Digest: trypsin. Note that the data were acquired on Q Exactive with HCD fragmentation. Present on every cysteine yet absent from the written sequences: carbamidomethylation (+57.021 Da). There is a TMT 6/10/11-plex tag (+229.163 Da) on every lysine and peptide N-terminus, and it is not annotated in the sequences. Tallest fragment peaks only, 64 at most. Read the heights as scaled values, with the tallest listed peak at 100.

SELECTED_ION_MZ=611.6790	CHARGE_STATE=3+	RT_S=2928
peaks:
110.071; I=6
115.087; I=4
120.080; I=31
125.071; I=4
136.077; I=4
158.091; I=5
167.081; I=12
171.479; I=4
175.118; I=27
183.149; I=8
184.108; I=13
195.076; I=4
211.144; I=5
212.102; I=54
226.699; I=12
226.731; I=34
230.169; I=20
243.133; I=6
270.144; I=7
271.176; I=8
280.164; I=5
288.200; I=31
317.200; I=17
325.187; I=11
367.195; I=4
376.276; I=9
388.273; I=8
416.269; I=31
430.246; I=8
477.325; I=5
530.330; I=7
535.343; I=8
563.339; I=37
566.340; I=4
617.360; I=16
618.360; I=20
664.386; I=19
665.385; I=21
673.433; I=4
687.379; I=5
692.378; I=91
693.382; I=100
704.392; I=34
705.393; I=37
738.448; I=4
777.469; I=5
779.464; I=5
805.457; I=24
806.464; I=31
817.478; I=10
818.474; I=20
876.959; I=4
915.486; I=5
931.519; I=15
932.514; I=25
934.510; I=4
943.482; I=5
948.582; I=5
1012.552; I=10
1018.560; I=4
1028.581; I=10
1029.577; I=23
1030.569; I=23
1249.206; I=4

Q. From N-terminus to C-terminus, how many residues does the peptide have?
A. The peptide is 14 residues long.

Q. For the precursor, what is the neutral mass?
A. 1832.015 Da, obtained as 3 × (m/z − 1.00728).

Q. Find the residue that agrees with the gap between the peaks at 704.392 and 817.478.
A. The gap amounts to 113.086; the matching residue is leucine or isoleucine (L/I) at residue mass 113.084.

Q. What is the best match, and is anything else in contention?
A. SVFELPNLSSLEIR [0.99]

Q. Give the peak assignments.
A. 120.080 imm. F, 158.091 y1-NH3, 175.118 y1, 183.149 int(LP-CO), 184.108 int(PN-CO), 211.144 int(LP), 212.102 int(PN), 230.169 tag ion, 243.133 int(EL), 271.176 y2-NH3, 288.200 y2, 317.200 b1, 325.187 int(LPN), 388.273 a2, 416.269 b2, 530.330 y4, 535.343 a3, 563.339 b3, 617.360 y5, 664.386 a4, 687.379 y6-NH3, 692.378 b4, 704.392 y6, 777.469 a5, 805.457 b5, 817.478 y7, 931.519 y8, 1028.581 y9

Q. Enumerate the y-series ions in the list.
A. y1, y2, y4, y5, y6, y7, y8 and y9.

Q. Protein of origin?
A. UDP-glycosyltransferase 75B1 (UGT75B1, Q9LR44), residues 153 to 166 (not unique: other genes encoding it, 2).

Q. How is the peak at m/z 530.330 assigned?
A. m/z 530.330 is y4: the last 4 residues (LEIR), charge 1+.